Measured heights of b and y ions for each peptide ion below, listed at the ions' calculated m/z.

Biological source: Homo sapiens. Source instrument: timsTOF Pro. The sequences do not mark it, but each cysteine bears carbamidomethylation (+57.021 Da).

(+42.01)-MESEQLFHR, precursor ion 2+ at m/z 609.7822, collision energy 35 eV
303.101 (854) b2
312.178 (729) y2
390.133 (477) b3
459.246 (292) y3
572.330 (344) y4
647.234 (351) b5
700.389 (1000) y5
829.432 (517) y6
916.464 (391) y7
1045.506 (371) y8

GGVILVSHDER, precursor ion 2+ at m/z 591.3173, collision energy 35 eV
304.162 (359) y2
327.203 (300) b4
419.188 (194) y3
440.287 (171) b5
556.247 (383) y4
626.387 (410) b7
643.279 (594) y5
742.348 (1000) y6
855.432 (51) y7
968.516 (313) y8

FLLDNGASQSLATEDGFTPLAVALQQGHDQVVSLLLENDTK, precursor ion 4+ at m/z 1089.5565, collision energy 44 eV
374.244 (406) b3
477.230 (286) y4
719.357 (555) y6
832.441 (1000) y7
946.463 (583) b9
1019.034 (374) y18(2+)
1033.495 (483) b10
1244.674 (703) y23(2+)
1295.198 (374) y24(2+)